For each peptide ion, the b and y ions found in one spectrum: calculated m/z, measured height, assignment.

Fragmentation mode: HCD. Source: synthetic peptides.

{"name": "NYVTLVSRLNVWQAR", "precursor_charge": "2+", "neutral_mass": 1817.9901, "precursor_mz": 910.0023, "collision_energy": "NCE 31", "m_z": [175.119,246.156,278.114,374.215,377.182,478.230,521.799,560.294,591.314,614.849,659.362,690.382,721.915,771.449,773.405,886.489,933.515,1046.599,1129.623,1160.642,1259.711,1445.790,1573.849,1644.886], "intensity": [100.00,6.20,64.45,11.54,38.65,20.36,4.35,16.03,7.61,5.13,6.13,9.48,9.17,11.36,12.83,27.32,16.27,4.27,8.28,10.43,22.06,11.82,9.11,35.47], "ion": ["y1","y2","b2","y3","b3","b4","y8++","y4","b5","y10++","y5","b6","y12++","y13++","y6","y7","b8","b9","y9","b10","b11","b12","b13","b14"]}

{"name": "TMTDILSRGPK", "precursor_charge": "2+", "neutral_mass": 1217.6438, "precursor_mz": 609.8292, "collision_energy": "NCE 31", "m_z": [147.113,233.095,244.166,301.187,334.143,385.748,443.261,449.170,457.288,493.785,544.320,559.305,562.254,657.404,770.488,885.515,918.471,975.493,986.563,1117.603], "intensity": [1.40,43.51,5.14,7.11,8.06,9.31,7.24,19.21,5.15,48.32,32.20,18.97,3.55,59.77,34.13,38.06,5.11,6.34,100.00,2.90], "ion": ["y1","b2","y2","y3","b3","y7++","y8++","b4","y4","y9++","y5","y10++","b5","y6","y7","y8","b8","b9","y9","y10"]}

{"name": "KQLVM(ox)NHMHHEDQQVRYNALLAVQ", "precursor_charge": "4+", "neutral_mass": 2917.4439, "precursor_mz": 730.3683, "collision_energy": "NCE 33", "m_z": [147.076,246.145,257.161,317.182,370.245,434.229,469.313,568.279,636.808,701.329,730.360,758.843,769.029,792.708,830.402,868.097,891.776,892.458,1188.558,1245.100,1301.642], "intensity": [100.00,23.39,2.71,2.90,2.95,1.78,2.30,2.96,1.79,2.83,43.85,3.63,11.33,39.65,41.48,14.06,10.23,9.20,5.84,6.74,2.43], "ion": ["y1","y2","b2","y3","b3","b7++","b4","b9++","b10++","b11++","y18+++","b12++","b18+++","b19+++","b20+++","b21+++","b22+++","y15++","b19++","b20++","b21++"]}

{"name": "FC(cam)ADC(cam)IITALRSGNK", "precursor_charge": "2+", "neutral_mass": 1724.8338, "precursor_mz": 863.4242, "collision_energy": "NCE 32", "m_z": [147.113,261.156,308.106,318.177,379.143,405.209,494.170,561.310,616.843,654.201,674.394,709.875,745.432,767.285,789.890,846.479,959.563,1072.647,1232.678,1321.639,1347.705,1418.742], "intensity": [8.92,3.35,54.44,2.16,11.66,9.52,27.39,18.80,6.49,13.02,23.35,12.32,33.74,10.74,18.96,97.61,100.00,36.18,30.98,5.92,22.71,36.33], "ion": ["y1","y2","b2","y3","b3","y4","b4","y5","y11++","b5","y6","y13++","y7","b6","y14++","y8","y9","y10","y11","b11","y12","y13"]}